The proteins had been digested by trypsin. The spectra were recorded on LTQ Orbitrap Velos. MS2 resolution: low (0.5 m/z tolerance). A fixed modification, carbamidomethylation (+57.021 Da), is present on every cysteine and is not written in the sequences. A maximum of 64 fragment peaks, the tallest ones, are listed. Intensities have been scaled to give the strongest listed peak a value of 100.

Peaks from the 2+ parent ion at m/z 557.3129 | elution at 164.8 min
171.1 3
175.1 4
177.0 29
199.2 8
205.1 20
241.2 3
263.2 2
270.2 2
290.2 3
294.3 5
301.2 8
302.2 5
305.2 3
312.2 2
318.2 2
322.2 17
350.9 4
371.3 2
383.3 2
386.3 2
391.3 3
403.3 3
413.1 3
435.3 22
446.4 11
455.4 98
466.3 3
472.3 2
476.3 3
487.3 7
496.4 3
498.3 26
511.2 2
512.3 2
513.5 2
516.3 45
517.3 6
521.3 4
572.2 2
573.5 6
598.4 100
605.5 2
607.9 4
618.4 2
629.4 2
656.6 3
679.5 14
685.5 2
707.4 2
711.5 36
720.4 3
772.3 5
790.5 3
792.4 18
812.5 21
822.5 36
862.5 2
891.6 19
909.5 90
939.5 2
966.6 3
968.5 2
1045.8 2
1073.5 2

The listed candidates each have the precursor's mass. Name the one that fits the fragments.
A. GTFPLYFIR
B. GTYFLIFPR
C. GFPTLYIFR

C - GFPTLYIFR. Matched b and y ions: 8 for A, 4 for B and 15 for C.

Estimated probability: 0.99
Ions assigned: y1 = 175.1, a2 = 177.0, b2 = 205.1, b3 = 302.2, y2-NH3 = 305.2, y2 = 322.2, b4 = 403.3, y3 = 435.3, y7-H2O++ = 446.4, y7++ = 455.4, b5-H2O = 498.3, b5 = 516.3, b5 iso1 = 517.3, y4 = 598.4, b6 = 679.5, y5 = 711.5, b7 = 792.4, y6 = 812.5, y7-H2O = 891.6, y7 = 909.5, b8 = 939.5